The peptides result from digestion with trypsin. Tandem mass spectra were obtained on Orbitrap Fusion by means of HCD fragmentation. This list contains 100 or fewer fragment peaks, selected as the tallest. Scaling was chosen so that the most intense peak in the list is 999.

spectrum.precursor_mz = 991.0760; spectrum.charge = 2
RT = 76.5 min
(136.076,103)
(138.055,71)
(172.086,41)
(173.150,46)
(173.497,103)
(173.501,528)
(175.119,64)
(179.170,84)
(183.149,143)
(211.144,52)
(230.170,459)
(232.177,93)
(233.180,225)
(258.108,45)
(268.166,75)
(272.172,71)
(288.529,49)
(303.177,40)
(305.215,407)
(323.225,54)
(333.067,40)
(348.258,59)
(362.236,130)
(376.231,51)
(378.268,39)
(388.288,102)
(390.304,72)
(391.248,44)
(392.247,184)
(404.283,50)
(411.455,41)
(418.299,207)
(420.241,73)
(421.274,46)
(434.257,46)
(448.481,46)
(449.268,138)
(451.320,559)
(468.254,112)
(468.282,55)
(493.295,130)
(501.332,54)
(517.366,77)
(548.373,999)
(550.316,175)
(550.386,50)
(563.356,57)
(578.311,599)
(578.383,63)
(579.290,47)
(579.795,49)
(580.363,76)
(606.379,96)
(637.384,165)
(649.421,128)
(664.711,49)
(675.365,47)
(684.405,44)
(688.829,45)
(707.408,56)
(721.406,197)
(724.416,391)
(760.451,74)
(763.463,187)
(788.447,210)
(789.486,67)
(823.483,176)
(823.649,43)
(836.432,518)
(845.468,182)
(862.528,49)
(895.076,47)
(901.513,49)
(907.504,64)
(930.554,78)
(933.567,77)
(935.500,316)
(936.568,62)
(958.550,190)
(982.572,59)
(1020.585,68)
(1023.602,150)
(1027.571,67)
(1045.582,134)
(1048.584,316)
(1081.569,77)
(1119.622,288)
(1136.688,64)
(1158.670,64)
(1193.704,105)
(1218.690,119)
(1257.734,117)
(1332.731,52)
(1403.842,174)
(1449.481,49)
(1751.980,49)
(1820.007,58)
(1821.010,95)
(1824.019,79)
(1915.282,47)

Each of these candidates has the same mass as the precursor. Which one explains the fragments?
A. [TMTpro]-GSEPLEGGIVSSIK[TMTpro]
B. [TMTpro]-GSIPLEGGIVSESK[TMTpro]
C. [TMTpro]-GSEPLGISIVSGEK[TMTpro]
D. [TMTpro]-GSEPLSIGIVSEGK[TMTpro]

Option C: [TMTpro]-GSEPLGISIVSGEK[TMTpro]. How many b and y ions match? 8 for A, 5 for B, 20 for C and 15 for D.

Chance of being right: 99%
Assigned peaks: 268.166 [int. PLG] | 305.215 [intact tag] | 362.236 [b1] | 421.274 [a2] | 449.268 [b2] | 451.320 [y1] | 468.282 [int. PLGIS] | 550.316 [a3] | 578.311 [b3] | 580.363 [y2] | 637.384 [y3] | 675.365 [b4] | 724.416 [y4] | 760.451 [a5] | 788.447 [b5] | 823.483 [y5] | 845.468 [b6] | 930.554 [a7] | 936.568 [y6] | 958.550 [b7] | 982.572 [precursor-NH3++] | 1023.602 [y7] | 1027.571 [b8-H2O] | 1045.582 [b8] | 1136.688 [y8] | 1158.670 [b9] | 1193.704 [y9] | 1257.734 [b10] | 1403.842 [y11]